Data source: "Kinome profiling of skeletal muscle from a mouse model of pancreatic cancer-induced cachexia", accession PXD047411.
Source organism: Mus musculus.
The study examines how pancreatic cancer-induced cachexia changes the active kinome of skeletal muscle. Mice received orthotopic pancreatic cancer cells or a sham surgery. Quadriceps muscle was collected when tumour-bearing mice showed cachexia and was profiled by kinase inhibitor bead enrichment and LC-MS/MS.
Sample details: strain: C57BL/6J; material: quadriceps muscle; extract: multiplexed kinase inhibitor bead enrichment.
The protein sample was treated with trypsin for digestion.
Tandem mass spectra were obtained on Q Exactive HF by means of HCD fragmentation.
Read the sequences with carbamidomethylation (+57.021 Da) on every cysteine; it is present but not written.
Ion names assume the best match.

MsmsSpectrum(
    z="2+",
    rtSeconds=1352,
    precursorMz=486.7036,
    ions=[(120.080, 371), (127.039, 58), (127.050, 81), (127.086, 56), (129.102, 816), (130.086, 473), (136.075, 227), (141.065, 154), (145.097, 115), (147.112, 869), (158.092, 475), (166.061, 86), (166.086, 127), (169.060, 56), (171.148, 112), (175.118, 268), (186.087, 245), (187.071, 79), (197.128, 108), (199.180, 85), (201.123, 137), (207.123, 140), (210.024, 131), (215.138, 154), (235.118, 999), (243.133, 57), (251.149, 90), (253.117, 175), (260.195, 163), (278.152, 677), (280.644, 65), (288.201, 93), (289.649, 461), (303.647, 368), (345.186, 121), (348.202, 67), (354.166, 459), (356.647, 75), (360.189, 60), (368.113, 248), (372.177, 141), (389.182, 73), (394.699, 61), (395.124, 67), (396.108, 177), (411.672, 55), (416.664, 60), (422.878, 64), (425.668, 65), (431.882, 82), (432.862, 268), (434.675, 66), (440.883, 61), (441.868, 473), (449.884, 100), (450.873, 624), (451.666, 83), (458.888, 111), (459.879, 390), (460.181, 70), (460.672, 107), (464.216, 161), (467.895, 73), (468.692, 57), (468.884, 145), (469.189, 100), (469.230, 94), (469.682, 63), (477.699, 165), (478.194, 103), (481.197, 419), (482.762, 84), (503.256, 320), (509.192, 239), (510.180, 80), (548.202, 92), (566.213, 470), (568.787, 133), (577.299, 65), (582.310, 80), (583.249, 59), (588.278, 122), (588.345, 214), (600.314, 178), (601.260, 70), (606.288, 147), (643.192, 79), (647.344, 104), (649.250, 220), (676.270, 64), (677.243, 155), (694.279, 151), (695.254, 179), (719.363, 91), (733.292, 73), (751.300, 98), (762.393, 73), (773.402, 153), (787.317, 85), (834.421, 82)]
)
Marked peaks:
147.112	y1 +K
278.152	y2 +M
464.216	y4 +GE
577.299	y5 +I
787.317	y7 +GE[Cation:Al]
186.087	b2 +NA
396.108	b4 +GE[Cation:Al]
509.192	b5 +I
566.213	b6 +G
695.254	b7 +E
129.102	y1-H2O
130.086	y1-NH3
389.182	y3-H2O
356.647	y6-H2O++
169.060	b2-NH3
548.202	b6-H2O
677.243	b7-H2O
158.092	a2
368.113	a4
481.197	a5
477.699	parent-H2O++
478.194	parent-NH3++
Putative peptide: NAGEIGEMK plus an aluminium ion in place of three protons (+23.958 Da), site not determined
Posterior probability: 90%
Observed mass: 971.393 Da